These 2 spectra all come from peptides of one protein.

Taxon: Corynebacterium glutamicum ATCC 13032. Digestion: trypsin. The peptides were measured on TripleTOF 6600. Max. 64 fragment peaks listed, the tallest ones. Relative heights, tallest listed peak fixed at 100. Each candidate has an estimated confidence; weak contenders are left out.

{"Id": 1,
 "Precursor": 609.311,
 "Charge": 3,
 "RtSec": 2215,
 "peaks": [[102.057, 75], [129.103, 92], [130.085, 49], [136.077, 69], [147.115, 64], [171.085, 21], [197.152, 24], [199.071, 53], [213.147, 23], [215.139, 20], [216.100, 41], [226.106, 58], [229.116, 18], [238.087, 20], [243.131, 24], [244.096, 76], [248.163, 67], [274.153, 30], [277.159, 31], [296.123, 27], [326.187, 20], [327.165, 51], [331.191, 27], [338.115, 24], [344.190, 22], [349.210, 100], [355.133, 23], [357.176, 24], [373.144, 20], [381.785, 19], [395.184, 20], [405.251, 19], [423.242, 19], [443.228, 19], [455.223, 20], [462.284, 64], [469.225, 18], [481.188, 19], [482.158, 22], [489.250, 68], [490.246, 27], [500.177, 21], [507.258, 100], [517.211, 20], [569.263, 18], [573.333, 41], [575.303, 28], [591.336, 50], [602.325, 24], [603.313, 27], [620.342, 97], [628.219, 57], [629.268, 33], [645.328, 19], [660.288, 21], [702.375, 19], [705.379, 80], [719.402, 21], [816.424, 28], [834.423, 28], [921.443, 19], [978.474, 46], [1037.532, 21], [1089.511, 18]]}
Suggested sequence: TNKYLVEGSENELTTK
Match probability: 99%
What each peak is:
- imm. E, 102.06
- y1-H2O, 129.10
- y1-NH3, 130.09
- imm. Y, 136.08
- y1, 147.12
- b2-NH3, 199.07
- int(LT), 215.14
- b2, 216.10
- y2, 248.16
- b3-H2O, 326.19
- b3-NH3, 327.17
- y3-H2O, 331.19
- b3, 344.19
- y3, 349.21
- int(NEL), 357.18
- int(KYL), 405.25
- y4, 462.28
- b4-H2O, 489.25
- b4, 507.26
- y5-H2O, 573.33
- y5, 591.34
- b5-H2O, 602.33
- precursor-H2O 3+, 603.31
- b5, 620.34
- b6-NH3, 702.38
- y6, 705.38
- b6, 719.40
- y7-H2O, 816.42
- y7, 834.42
- y8, 921.44
- y9, 978.47
- y10-H2O, 1089.51

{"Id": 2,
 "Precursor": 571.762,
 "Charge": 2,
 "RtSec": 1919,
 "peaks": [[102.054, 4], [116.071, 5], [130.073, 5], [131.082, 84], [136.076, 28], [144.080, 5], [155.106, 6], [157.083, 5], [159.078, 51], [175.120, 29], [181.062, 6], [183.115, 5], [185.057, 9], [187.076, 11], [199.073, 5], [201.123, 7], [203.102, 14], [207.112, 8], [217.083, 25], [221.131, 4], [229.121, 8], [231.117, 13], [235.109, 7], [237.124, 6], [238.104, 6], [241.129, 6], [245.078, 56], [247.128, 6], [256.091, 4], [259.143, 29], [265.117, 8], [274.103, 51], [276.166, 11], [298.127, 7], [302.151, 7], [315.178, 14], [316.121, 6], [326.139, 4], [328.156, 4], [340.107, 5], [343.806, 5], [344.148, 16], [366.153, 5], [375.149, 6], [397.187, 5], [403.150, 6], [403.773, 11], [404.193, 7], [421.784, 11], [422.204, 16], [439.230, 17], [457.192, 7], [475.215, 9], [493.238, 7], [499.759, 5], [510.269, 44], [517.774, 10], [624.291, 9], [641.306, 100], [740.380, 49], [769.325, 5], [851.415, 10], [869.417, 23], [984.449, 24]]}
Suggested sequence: SADEVMAYTR
Match probability: 99%
What each peak is:
- imm. E, 102.05
- a2, 131.08
- imm. Y, 136.08
- b2, 159.08
- y1, 175.12
- int(EV-CO), 201.12
- int(AY-CO), 207.11
- int(DE-CO), 217.08
- int(EV), 229.12
- int(VM), 231.12
- int(AY), 235.11
- int(YT-CO), 237.12
- int(DE), 245.08
- b3-H2O, 256.09
- y2-NH3, 259.14
- int(YT), 265.12
- b3, 274.10
- y2, 276.17
- int(DEV), 344.15
- a4, 375.15
- b4, 403.15
- y3-NH3, 422.20
- y3, 439.23
- y4-NH3, 493.24
- y4, 510.27
- y5-NH3, 624.29
- y5, 641.31
- y6, 740.38
- y7-H2O, 851.42
- y7, 869.42
- y8, 984.45

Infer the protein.
Glutamyl-tRNA(Gln) amidotransferase subunit A (gatA, Q8NR17).

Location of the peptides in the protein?
TNKYLVEGSENELTTK (2-17), SADEVMAYTR (356-365).

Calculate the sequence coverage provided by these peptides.
Coverage by residue: 26 of 497 (5%).